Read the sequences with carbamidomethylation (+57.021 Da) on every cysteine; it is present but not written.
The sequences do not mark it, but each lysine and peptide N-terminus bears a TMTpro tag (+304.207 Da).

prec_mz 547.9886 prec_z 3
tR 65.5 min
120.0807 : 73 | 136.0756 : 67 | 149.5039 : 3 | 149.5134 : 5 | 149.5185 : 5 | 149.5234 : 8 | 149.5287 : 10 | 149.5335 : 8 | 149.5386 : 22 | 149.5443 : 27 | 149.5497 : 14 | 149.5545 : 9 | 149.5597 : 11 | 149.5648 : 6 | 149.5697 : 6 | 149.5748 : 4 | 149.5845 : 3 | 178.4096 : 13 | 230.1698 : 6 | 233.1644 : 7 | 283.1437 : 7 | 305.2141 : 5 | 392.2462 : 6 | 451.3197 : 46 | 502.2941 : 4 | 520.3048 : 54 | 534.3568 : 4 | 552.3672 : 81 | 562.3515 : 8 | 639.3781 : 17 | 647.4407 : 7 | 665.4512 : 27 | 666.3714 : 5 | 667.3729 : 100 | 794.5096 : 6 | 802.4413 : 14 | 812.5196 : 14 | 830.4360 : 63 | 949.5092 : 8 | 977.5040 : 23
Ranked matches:
1) SQFYFLTK (prob. 99%)
Chemical formula: C67[13C]14H122N12[15N]4O19
Mass error: +1.0 ppm
Bonds covered: 7 of 7
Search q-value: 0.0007
From protein: WD repeat-containing protein 75 (WDR75, Q8IWA0)
Protein's organism: Homo sapiens
Neutral mass: 1640.944 Da
Fragment ions:
120.0807 : 73 imm(F) | 136.0756 : 67 imm(Y) | 149.5039 : 3 ? | 149.5134 : 5 ? | 149.5185 : 5 ? | 149.5234 : 8 ? | 149.5287 : 10 ? | 149.5335 : 8 ? | 149.5386 : 22 ? | 149.5443 : 27 ? | 149.5497 : 14 ? | 149.5545 : 9 ? | 149.5597 : 11 ? | 149.5648 : 6 ? | 149.5697 : 6 ? | 149.5748 : 4 ? | 149.5845 : 3 ? | 178.4096 : 13 ? | 230.1698 : 6 ? | 233.1644 : 7 ? | 283.1437 : 7 ? | 305.2141 : 5 tag ion | 392.2462 : 6 b1+ | 451.3197 : 46 y1+ | 502.2941 : 4 b2-H2O+ | 520.3048 : 54 b2+ | 534.3568 : 4 y2-H2O+ | 552.3672 : 81 y2+ | 562.3515 : 8 ? | 639.3781 : 17 a3+ | 647.4407 : 7 y3-H2O+ | 665.4512 : 27 y3+ | 666.3714 : 5 ? | 667.3729 : 100 b3+ | 794.5096 : 6 y4-H2O+ | 802.4413 : 14 a4+ | 812.5196 : 14 y4+ | 830.4360 : 63 b4+ | 949.5092 : 8 a5+ | 977.5040 : 23 b5+

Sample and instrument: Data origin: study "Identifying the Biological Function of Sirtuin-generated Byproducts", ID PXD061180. The sample originates from Homo sapiens. Sample conditions: strain: HCT116; material: cell lysate; extract: soluble fraction after 48-58 °C heat gradient; multiplexed treatments: water control, O-acetyl-ADP-ribose, ADP-ribose, nicotinamide, NAD, AMP (1 mM each). Cleaved with trypsin. For these measurements the instrument was Orbitrap Fusion Lumos and fragmentation was done by HCD.